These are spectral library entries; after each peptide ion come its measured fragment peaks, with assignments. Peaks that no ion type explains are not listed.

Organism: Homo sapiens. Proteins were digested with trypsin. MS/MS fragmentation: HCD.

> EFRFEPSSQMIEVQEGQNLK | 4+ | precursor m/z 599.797
688.364 Th, 1.000 = y6+
559.322 Th, 0.724 = y5+
102.055 Th, 0.547 = a1+
120.081 Th, 0.527 = imm. F
799.394 Th, 0.517 = y7-NH3+
147.113 Th, 0.501 = y1+
104.053 Th, 0.497 = imm. M
620.276 Th, 0.456 = b10++
129.102 Th, 0.454 = y1-H2O+
101.072 Th, 0.450 = imm. Q
691.319 Th, 0.415 = b5-H2O+
554.758 Th, 0.407 = b9++
201.124 Th, 0.385 = EV-CO internal
1108.503 Th, 0.378 = b9+
1027.516 Th, 0.371 = y9-NH3+
545.753 Th, 0.359 = b9-H2O++
816.423 Th, 0.347 = y7+
1239.547 Th, 0.262 = b10+
130.086 Th, 0.252 = y1-NH3+
399.711 Th, 0.245 = y7-H2O++
243.134 Th, 0.239 = IE internal
915.492 Th, 0.216 = y8+
1044.533 Th, 0.215 = y9+
562.275 Th, 0.198 = b4-H2O+
415.211 Th, 0.192 = b3-H2O+
374.240 Th, 0.188 = y3+
1090.490 Th, 0.182 = b9-H2O+
228.134 Th, 0.163 = VQ internal
357.214 Th, 0.158 = y3-NH3+
229.118 Th, 0.158 = EV internal
211.108 Th, 0.157 = EV-H2O internal
260.197 Th, 0.151 = y2+
215.139 Th, 0.149 = IE-CO internal
216.098 Th, 0.144 = SQ internal
893.413 Th, 0.124 = b7+
Estimated probability: 99%

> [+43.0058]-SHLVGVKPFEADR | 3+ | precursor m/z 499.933
734.348 Th, 1.000 = y6+
367.677 Th, 0.626 = y6++
268.104 Th, 0.468 = b2+
120.081 Th, 0.462 = imm. F
110.072 Th, 0.448 = imm. H
175.119 Th, 0.439 = y1+
537.278 Th, 0.424 = b5+
559.303 Th, 0.352 = y10++
381.187 Th, 0.351 = b3+
637.289 Th, 0.285 = y5+
615.845 Th, 0.229 = y11++
490.222 Th, 0.215 = y4+
456.586 Th, 0.162 = y12+++
480.256 Th, 0.153 = b4+
431.723 Th, 0.134 = y7++
250.092 Th, 0.134 = b2-H2O+
Estimated probability: 99%

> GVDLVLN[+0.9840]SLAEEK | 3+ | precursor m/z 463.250
129.102 Th, 1.000 = a2+
476.236 Th, 0.535 = y4+
201.123 Th, 0.500 = SL internal
229.118 Th, 0.400 = DL internal
147.113 Th, 0.316 = y1+
272.125 Th, 0.259 = b3+
791.380 Th, 0.256 = y7+
276.156 Th, 0.223 = y2+
258.145 Th, 0.205 = y2-H2O+
328.187 Th, 0.194 = VDL internal
130.087 Th, 0.189 = y1-NH3+
157.097 Th, 0.184 = b2+
676.351 Th, 0.182 = y6+
385.210 Th, 0.172 = b4+
904.454 Th, 0.156 = y8+
173.128 Th, 0.152 = SL-CO internal
387.187 Th, 0.144 = y3-H2O+
213.160 Th, 0.131 = LV internal
185.164 Th, 0.127 = LV-CO internal
589.318 Th, 0.122 = y5+
357.212 Th, 0.108 = a4+
102.055 Th, 0.099 = imm. E
484.271 Th, 0.055 = b5+
173.092 Th, 0.055 = AE-CO internal
773.362 Th, 0.053 = y7-H2O+
201.087 Th, 0.053 = AE internal
405.196 Th, 0.032 = y3+
886.454 Th, 0.031 = y8-H2O+
183.113 Th, 0.031 = SL-H2O internal
456.280 Th, 0.029 = a5+
Estimated probability: 99%

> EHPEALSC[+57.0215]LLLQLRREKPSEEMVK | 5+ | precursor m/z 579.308
739.403 Th, 1.000 = y18+++
564.241 Th, 0.827 = b5+
267.109 Th, 0.691 = b2+
249.098 Th, 0.626 = b2-H2O+
657.047 Th, 0.587 = y16+++
619.352 Th, 0.477 = y15+++
710.393 Th, 0.469 = y17+++
298.140 Th, 0.400 = PEA internal
677.324 Th, 0.378 = b6+
546.229 Th, 0.366 = b5-H2O+
800.778 Th, 0.313 = y20+++
844.121 Th, 0.287 = y21+++ M+1
227.103 Th, 0.265 = PE internal
199.108 Th, 0.231 = PE-CO internal
843.790 Th, 0.165 = y21+++
659.315 Th, 0.153 = b6-H2O+
581.991 Th, 0.150 = y14+++ M+1
576.104 Th, 0.148 = p-NH3^5 M+1
575.908 Th, 0.139 = p-NH3^5
493.204 Th, 0.125 = b4+
581.659 Th, 0.122 = y14+++
475.191 Th, 0.107 = b4-H2O+
246.181 Th, 0.104 = y2+
575.707 Th, 0.100 = p-H2O^5
248.070 Th, 0.099 = SC[+57.0215] internal
Estimated probability: 99%

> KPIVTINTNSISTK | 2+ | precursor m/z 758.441
1078.575 Th, 1.000 = y10+
749.935 Th, 0.924 = p-NH3++
1177.644 Th, 0.874 = y11+
749.439 Th, 0.760 = p-H2O++
438.308 Th, 0.517 = b4+
1387.784 Th, 0.515 = y13+
864.444 Th, 0.510 = y8+
335.193 Th, 0.497 = y3+
129.102 Th, 0.466 = y1-H2O+
1290.730 Th, 0.448 = y12+
321.229 Th, 0.430 = b3-H2O+
211.144 Th, 0.377 = PI internal
977.527 Th, 0.375 = y9+
339.239 Th, 0.347 = b3+
226.155 Th, 0.311 = b2+
183.149 Th, 0.310 = PI-CO internal
147.113 Th, 0.273 = y1+
310.213 Th, 0.259 = PIV internal
694.397 Th, 0.252 = y13++
248.161 Th, 0.216 = y2+
652.440 Th, 0.181 = b6+
1181.699 Th, 0.162 = b11+
535.308 Th, 0.161 = y5+
539.356 Th, 0.138 = b5+
209.129 Th, 0.119 = b2-NH3+
201.124 Th, 0.110 = VT internal
130.086 Th, 0.107 = y1-NH3+
1068.605 Th, 0.102 = b10+
411.258 Th, 0.100 = PIVT internal
1050.599 Th, 0.094 = b10-H2O+
649.353 Th, 0.088 = y6+
1268.720 Th, 0.086 = b12+
1370.756 Th, 0.076 = y13-NH3+
1060.564 Th, 0.072 = y10-H2O+
1160.617 Th, 0.071 = y11-NH3+
1163.680 Th, 0.067 = b11-H2O+
1369.769 Th, 0.066 = b13+
448.280 Th, 0.064 = y4+
525.807 Th, 0.062 = b10-H2O++
981.578 Th, 0.062 = b9+
Estimated probability: 99%